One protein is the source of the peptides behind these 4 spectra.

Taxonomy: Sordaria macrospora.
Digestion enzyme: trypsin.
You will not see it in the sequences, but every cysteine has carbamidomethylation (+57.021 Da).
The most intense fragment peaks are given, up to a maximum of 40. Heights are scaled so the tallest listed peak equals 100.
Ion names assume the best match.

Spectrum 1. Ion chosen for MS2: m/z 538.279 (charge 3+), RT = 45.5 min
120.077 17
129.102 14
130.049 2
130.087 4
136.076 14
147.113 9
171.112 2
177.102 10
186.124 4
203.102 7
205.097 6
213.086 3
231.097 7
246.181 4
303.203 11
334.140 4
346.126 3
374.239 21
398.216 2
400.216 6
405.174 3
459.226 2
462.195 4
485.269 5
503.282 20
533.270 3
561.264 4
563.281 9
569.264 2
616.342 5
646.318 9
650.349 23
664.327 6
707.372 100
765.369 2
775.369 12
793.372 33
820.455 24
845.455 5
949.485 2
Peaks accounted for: 129.102: y1-H2O, 130.087: y1-NH3, 136.076: imm Y, 147.113: y1, 171.112: int(LG), 177.102: int(GF-CO), 186.124: b2, 203.102: int(TE-CO), 205.097: int(GF), 213.086: int(TE-H2O), 231.097: int(TE), 246.181: y2, 303.203: y3, 334.140: int(GFE), 374.239: y4, 400.216: b4, 405.174: int(GFEA), 485.269: y5-H2O, 503.282: y5, 563.281: b5, 646.318: b6-H2O, 650.349: y6, 664.327: b6, 707.372: y7, 793.372: b7, 820.455: y8
Sequence: GKVDYTELGFEAGVK
Confidence: confident

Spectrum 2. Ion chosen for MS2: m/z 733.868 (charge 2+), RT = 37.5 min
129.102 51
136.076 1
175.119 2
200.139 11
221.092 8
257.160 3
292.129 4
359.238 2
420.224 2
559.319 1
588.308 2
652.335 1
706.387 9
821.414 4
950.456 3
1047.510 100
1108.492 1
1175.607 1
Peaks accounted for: 136.076: imm Y, 175.119: y1, 200.139: int(AK), 221.092: b2, 257.160: int(GAK), 292.129: b3, 359.238: y3, 420.224: b4, 559.319: y5, 588.308: y10^2, 652.335: y12^2, 706.387: y6, 821.414: y7, 950.456: y8, 1047.510: y9, 1108.492: b10, 1175.607: y10
Sequence: YGAKPEDFAEIAR
Confidence: confident

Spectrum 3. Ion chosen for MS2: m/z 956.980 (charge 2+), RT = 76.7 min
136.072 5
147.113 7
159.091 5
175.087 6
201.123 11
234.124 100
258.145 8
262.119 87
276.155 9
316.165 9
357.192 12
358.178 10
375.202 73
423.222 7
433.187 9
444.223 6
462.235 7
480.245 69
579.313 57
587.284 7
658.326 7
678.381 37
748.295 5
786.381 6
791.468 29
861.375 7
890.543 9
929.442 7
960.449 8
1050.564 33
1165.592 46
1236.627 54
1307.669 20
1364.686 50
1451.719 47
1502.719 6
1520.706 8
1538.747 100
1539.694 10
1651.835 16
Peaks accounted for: 147.113: y1, 201.123: int(IS), 234.124: a2, 258.145: y2-H2O, 262.119: b2, 276.155: y2, 357.192: b3-H2O, 358.178: b3-NH3, 375.202: b3, 423.222: y3, 444.223: b4-H2O, 462.235: b4, 480.245: y4, 579.313: y5, 678.381: y6, 791.468: y7, 890.543: y8, 1050.564: y9, 1165.592: y10, 1236.627: y11, 1307.669: y12, 1364.686: y13, 1451.719: y14, 1538.747: y15, 1651.835: y16
Sequence: NFISSGAADCVLVVGFEK
Confidence: confident

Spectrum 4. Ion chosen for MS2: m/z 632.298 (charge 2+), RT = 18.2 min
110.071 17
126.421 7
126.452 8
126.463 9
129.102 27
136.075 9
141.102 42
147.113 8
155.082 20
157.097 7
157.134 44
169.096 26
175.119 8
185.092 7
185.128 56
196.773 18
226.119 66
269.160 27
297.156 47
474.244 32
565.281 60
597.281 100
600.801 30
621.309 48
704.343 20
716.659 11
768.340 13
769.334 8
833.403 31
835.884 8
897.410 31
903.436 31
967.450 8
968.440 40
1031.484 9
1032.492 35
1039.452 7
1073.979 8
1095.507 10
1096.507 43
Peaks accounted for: 141.102: a2, 169.096: b2, 175.119: y1, 226.119: b3, 269.160: a4, 297.156: b4, 474.244: y5, 621.309: y6, 768.340: y7, 967.450: y9, 1095.507: y11
Sequence: APGAAQM[+15.9949]FGNAGR
Confidence: confident

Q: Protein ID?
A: propanoyl-CoA C-acyltransferase (SMACR_08249, A0A8S8ZMG0).

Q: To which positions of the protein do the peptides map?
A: GKVDYTELGFEAGVK (24-38), NFISSGAADCVLVVGFEK (98-115), APGAAQMFGNAGR (148-160), YGAKPEDFAEIAR (166-178).

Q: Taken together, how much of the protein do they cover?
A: 13% of the protein: 59 of 458 residues.